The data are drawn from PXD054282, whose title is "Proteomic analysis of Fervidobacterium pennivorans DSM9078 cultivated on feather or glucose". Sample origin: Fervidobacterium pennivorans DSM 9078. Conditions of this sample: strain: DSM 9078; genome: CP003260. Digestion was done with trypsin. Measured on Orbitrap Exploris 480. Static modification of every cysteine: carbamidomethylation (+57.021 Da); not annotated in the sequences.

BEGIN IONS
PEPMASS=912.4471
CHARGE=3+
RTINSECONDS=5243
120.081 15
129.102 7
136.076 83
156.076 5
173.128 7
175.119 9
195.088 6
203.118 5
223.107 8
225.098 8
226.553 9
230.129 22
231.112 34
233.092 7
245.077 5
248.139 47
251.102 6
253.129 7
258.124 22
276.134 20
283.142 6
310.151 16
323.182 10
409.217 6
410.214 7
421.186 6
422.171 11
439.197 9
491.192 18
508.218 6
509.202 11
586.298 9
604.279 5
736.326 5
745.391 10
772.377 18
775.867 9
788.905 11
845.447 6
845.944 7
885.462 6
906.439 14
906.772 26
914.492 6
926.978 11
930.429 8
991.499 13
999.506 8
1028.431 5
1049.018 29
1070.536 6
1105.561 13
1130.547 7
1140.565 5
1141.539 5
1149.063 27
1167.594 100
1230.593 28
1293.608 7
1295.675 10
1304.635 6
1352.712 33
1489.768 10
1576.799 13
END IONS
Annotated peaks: 175.12 y1 +R; 586.30 y4 +YFT; 772.38 y5 +W; 885.46 y6 +I; 999.51 y7 +N; 1070.54 y8 +A; 1167.59 y9 +P; 1352.71 y11 +GK; 1489.77 y12 +H; 745.39 y12++; 1576.80 y13 +S; 788.91 y13++; 845.45 y14++ +L; 926.98 y15++ +Y; 991.50 y16++ +E; 1049.02 y17++ +D; 1105.56 y18++ +I; 1149.06 y19++ +S; 276.13 b2 +QF; 439.20 b3 +Y; 1230.59 b20++; 203.12 y3-H2O++; 1140.57 y19-NH3++; 258.12 b2-H2O; 421.19 b3-H2O; 422.17 b3-NH3; 508.22 b4-H2O; 509.20 b4-NH3; 736.33 b6-H2O; 1028.43 b8-H2O; 775.87 b13-H2O++; 248.14 a2; 906.44 parent-H2O+++; 906.77 parent-NH3+++; 195.09 int. HG; 223.11 int. YS-CO; 225.10 int. SH; 233.09 int. YS-H2O; 245.08 int. DE; 251.10 int. YS; 283.14 int. PAN; 323.18 int. HGK; 410.21 int. SHGK; 120.08 immonium F; 136.08 immonium Y; 845.94 y14++ 13C
Leading candidate: QFYSIDEYLSHGKPANIWYFTR
Est. probability: 0.99
Modified residues: none; Elemental formula: C130H179N31O35; Error: +0.5 ppm; Cleavages seen: 18 of 21; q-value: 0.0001; Protein's organism: Fervidobacterium pennivorans; Precursor neutral mass: 2734.319 Da; Order taken from the database: Q1-F2, G12-K13, Y19-F20